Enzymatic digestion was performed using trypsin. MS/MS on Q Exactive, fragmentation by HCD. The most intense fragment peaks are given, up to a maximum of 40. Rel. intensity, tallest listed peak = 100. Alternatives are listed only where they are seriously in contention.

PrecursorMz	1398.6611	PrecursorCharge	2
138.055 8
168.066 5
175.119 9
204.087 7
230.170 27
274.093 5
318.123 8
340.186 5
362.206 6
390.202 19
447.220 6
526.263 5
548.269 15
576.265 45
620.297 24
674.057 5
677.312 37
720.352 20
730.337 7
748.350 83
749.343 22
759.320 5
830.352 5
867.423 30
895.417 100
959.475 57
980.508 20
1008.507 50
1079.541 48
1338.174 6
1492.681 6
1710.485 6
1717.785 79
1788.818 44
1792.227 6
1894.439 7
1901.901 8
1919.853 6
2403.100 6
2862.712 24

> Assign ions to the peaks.
mz,ion
175.119,y1
230.170,intact tag
318.123,y2-17
340.186,int. PIE
362.206,a1
390.202,b1
447.220,b2
526.263,int. PIEW
548.269,a3
576.265,b3
620.297,y4
677.312,b4
720.352,a5
730.337,b5-18
748.350,b5
749.343,y5
759.320,int. PQC(cam)EMI
867.423,a6
895.417,b6
959.475,y7
980.508,a7
1008.507,b7
1079.541,b8
1492.681,y11
1717.785,y13
1788.818,y14
1901.901,y15

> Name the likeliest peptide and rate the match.
(tmt)-C(cam)GETAFIAPQC(cam)EMIPIEWVC(cam)R
Estimated confidence: very high

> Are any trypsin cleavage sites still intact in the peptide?
None present.

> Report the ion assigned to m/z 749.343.
m/z 749.343 represents y5, namely the last 5 residues (EWVCR), charge 1+.

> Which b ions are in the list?
b1, b2, b3, b4, b5, b6, b7 and b8.

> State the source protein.
Bifunctional phosphoribosylaminoimidazole carboxylase/phosphoribosylaminoimidazole succinocarboxamide synthetase (PAICS, P22234), residues 81 to 101.